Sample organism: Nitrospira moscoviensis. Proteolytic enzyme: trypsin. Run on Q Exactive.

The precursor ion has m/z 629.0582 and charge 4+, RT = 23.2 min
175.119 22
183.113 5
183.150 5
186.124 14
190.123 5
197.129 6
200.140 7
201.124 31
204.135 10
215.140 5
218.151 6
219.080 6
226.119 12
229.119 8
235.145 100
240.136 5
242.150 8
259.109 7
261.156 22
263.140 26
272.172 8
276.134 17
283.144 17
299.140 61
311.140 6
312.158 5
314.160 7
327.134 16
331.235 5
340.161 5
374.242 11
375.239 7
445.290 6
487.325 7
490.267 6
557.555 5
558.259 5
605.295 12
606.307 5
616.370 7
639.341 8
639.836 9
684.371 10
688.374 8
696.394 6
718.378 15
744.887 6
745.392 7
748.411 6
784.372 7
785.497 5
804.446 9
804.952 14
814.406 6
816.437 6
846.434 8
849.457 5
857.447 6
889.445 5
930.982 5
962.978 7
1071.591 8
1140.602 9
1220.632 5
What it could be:
#1 YVYYFGDGKAEGASNM[+15.9949]KELLGGK: 90%
PTMs: oxidation on M16 | Chemical formula: C113H169N27O36S | Intensity explained: 32% | Bonds covered: 9 of 22 | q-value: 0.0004 | Source protein: Pyruvate, phosphate dikinase (ppdK, A0A0K2GF53) | Protein's organism: Nitrospira moscoviensis | Observed mass: 2512.204 Da | Order not shown by the fragments: Y1-V2, G6-E11, G12-K17, G22-K23
Assigned peaks: 204.14 -> y2, 261.16 -> y3, 374.24 -> y4, 487.33 -> y5, 616.37 -> y6, 1220.63 -> y12, 889.45 -> y18(2+), 962.98 -> y19(2+), 263.14 -> b2, 186.12 -> y2-H2O, 857.45 -> y18-CH4SO(2+), 930.98 -> y19-CH4SO(2+), 235.15 -> a2